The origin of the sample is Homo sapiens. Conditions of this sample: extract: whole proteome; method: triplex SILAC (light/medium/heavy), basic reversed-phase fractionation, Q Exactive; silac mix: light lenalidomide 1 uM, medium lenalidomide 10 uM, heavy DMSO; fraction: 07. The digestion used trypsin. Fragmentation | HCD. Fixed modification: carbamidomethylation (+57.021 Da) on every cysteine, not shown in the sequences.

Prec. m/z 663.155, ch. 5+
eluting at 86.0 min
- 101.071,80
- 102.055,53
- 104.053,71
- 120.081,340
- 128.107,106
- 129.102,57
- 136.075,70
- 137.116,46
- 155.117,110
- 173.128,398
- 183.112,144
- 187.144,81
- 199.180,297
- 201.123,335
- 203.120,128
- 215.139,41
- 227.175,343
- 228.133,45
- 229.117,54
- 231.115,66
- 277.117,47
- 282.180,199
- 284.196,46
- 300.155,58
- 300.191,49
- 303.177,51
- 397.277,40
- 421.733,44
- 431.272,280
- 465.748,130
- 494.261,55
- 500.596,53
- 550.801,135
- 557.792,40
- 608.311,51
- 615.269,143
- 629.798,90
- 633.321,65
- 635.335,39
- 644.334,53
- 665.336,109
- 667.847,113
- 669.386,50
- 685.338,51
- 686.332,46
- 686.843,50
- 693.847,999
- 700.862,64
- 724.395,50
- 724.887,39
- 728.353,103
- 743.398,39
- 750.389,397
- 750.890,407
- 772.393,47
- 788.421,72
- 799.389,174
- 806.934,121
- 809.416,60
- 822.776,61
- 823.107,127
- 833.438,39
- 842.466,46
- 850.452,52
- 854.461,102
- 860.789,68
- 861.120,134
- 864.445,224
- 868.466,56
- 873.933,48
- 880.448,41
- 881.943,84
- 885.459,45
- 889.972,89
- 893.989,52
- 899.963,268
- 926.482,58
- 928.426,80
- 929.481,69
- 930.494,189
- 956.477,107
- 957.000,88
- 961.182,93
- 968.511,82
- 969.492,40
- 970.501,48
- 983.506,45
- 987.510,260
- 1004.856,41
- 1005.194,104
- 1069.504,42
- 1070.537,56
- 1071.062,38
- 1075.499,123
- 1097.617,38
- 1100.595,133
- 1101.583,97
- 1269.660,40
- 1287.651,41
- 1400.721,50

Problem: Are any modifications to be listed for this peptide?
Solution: No, nothing to report.

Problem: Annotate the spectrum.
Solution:
m/z 431.272: y3
m/z 772.393: y6
m/z 665.336: y10 2+
m/z 693.847: y11 2+
m/z 750.389: y12 2+
m/z 500.596: y12 3+
m/z 806.934: y13 2+
m/z 864.445: y14 2+
m/z 899.963: y15 2+
m/z 822.776: y21 3+
m/z 860.789: y22 3+
m/z 1004.856: y26 3+
m/z 201.123: b2
m/z 300.191: b3
m/z 1287.651: b12
m/z 644.334: b12 2+
m/z 850.452: b16 2+
m/z 129.102: y1-H2O
m/z 685.338: y11-NH3 2+
m/z 183.112: b2-H2O
m/z 282.180: b3-H2O
m/z 173.128: a2
m/z 284.196: internal LIG
m/z 300.155: internal LAD
m/z 101.071: immonium Q
m/z 102.055: immonium E
m/z 104.053: immonium M
m/z 750.890: y12 2+ isotope
m/z 823.107: y21 3+ isotope
m/z 861.120: y22 3+ isotope
m/z 1005.194: y26 3+ isotope

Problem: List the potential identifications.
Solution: VTVMSTINPTKDLLADLIGCQRLPEDQRK - near certain

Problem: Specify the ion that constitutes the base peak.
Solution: You are looking at y11 2+ at m/z 693.847, which corresponds to the last 11 residues (GCQRLPEDQRK), charge 2+.